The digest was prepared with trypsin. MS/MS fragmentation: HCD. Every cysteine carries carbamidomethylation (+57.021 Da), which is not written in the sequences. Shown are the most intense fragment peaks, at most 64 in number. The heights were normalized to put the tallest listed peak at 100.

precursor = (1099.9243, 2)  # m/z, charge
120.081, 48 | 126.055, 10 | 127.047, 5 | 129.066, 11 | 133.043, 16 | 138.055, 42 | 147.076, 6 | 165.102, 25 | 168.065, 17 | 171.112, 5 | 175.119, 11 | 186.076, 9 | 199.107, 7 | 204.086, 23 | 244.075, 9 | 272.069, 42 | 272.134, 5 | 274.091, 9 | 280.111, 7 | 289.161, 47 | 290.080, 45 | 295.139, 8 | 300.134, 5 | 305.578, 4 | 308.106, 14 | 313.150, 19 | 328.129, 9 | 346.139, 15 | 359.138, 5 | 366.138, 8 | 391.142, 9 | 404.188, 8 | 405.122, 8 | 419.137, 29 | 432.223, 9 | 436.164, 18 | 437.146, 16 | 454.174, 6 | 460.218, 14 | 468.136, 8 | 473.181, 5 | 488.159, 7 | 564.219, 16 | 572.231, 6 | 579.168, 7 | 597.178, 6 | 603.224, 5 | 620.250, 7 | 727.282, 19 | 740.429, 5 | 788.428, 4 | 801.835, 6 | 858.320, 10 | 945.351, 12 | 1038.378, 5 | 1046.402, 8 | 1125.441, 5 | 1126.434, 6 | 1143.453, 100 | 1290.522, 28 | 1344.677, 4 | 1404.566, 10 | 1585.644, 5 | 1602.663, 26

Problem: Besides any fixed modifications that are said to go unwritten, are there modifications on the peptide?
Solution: Nope.

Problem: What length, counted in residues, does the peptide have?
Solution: The peptide has 17 residues.

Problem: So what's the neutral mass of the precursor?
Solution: That works out to 2197.834 Da: (m/z − 1.00728) × 2.

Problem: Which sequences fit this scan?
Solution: {"ECFCPTNFPTSMYCDNR": 0.99}

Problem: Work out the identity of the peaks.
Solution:
mz,ion
1143.453,y9
120.081,imm(F)
289.161,y2
290.080,b2
272.069,b2-18
419.137,b3-18
1290.522,y10
1602.663,y13
727.282,y5
313.150,int(PTN)
564.219,y4
437.146,b3
133.043,imm(C(cam))
460.218,int(PTNF)
308.106,int(CF)
945.351,y7
175.119,y1
858.320,y6
1404.566,y11
1046.402,y8
295.139,int(PTN-18)
468.136,int(CFC)
404.188,y3
280.111,int(CF-28)
199.107,int(PT)
579.168,b4-18
597.178,b4
572.231,y9^2+
801.835,y13^2+
1126.434,y9-17
473.181,int(CPTN)
359.138,int(CPT)
1038.378,b8-18
171.112,int(PT-28)
1125.441,y9-18
272.134,y2-17
1585.644,y13-17

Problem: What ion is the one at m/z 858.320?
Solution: m/z 858.320 is labelled y6, which refers to the last 6 residues (MYCDNR), charge 1+.